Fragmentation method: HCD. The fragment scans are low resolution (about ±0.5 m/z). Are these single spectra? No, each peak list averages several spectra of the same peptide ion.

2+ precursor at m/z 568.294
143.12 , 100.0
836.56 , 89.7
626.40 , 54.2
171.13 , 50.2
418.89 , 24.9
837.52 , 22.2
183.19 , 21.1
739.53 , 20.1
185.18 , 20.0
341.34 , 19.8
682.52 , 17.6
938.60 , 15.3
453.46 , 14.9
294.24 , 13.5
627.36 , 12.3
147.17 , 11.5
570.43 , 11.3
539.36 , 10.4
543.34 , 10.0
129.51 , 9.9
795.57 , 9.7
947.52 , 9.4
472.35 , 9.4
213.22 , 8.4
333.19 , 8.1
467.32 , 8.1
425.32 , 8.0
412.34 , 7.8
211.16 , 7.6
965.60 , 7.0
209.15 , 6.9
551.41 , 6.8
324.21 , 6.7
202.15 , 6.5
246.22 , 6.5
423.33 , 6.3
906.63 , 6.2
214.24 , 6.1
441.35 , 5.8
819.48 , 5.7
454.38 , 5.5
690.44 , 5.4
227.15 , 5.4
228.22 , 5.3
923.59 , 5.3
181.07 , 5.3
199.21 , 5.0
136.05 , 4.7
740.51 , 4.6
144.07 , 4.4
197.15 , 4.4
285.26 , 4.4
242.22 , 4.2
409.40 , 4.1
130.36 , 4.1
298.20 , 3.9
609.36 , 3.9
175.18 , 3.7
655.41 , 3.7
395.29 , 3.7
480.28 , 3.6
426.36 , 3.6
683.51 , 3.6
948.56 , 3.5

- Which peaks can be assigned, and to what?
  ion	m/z
y1 +K	147.17
y2 +F	294.24
y3 +M	425.32
y4 +N	539.36
y5 +S	626.40
y6 +I	739.53
y7 +P	836.56
y7²⁺	418.89
y8 +E	965.60
b2 +GL	171.13
y5-NH3	609.36
y7-NH3	819.48
y8-H2O	947.52
a2	143.12
y5 iso1	627.36
y6 iso1	740.51
y7 iso1	837.52

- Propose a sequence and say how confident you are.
  GLEPISNMFK, 99%

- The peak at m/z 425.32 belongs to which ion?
  The ion at m/z 425.32 is y3, corresponding to the last 3 residues (MFK), charge 1+.

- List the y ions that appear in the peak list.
  y1, y2, y3, y4, y5, y6, y7 and y8.